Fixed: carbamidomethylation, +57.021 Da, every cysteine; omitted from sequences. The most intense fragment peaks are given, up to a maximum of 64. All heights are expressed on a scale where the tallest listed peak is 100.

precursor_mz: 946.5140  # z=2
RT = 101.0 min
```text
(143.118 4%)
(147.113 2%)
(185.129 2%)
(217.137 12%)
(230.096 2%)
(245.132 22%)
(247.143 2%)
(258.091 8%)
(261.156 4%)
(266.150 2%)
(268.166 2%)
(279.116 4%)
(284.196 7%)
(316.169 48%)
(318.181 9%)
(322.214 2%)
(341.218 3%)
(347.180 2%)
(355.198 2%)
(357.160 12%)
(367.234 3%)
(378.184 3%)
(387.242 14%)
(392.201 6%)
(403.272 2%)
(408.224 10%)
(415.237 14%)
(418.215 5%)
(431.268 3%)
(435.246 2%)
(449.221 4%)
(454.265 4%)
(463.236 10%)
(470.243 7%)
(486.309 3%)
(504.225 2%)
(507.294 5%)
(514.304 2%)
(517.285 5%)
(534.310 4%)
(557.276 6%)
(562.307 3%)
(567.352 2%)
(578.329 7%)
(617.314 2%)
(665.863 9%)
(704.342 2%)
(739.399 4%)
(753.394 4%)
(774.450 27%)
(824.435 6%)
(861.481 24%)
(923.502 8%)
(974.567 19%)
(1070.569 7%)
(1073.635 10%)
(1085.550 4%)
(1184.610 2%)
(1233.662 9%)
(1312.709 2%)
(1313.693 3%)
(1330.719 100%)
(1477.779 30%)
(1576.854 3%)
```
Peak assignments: y(1) +K (147.11); y(2) +N (261.16); y(3) +F (408.22); y(4) +V (507.29); y(5) +A (578.33); y(7) +PV (774.45); y(8) +S (861.48); y(9) +L (974.57); y(10) +V (1073.64); y(11) +C (1233.66); y(12) +P (1330.72); y(12)^2 (665.86); y(13) +F (1477.78); y(13)^2 (739.40); y(14) +V (1576.85); b(2) +ML (245.13); b(3) +A (316.17); b(4) +V (415.24); b(5) +F (562.31); y(12)-18 (1312.71); y(12)-17 (1313.69); a(2) (217.14); a(4) (387.24); a(5) (534.31); LA internal (185.13); PC-28 internal (230.10); VF internal (247.14); PC internal (258.09); PVA internal (268.17); LAV internal (284.20); AVF internal (318.18); SPVA internal (355.20); PCV internal (357.16); PVAV internal (367.23); LAVF internal (431.27); PCVL internal (470.24); VFPC internal (504.23); PVAVF internal (514.30); PCVLS internal (557.28)
Possible peptides:
#1 MLAVFPCVLSPVAVFNK: 0.99
Mass error: +1.8 ppm
Share of listed intensity explained: 82%
Backbone bonds with an ion: 14 of 16
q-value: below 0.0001
Precursor neutral mass: 1891.013 Da

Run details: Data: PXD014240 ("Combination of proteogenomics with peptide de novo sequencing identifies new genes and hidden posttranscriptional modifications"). Taxonomy: Sordaria macrospora. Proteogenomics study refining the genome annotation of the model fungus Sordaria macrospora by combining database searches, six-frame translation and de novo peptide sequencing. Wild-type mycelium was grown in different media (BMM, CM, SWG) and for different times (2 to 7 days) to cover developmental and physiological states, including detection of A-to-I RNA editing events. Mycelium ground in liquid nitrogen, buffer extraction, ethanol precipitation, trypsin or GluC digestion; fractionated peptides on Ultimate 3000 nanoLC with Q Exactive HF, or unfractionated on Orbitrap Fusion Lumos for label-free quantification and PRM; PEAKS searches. The sample: strain: R19027 (wild type); genotype: wild type; genome: PRJNA391581; material: mycelium; time: 7 days; medium: BMM liquid medium; method: trypsin digestion, pH 8. Enzyme: trypsin.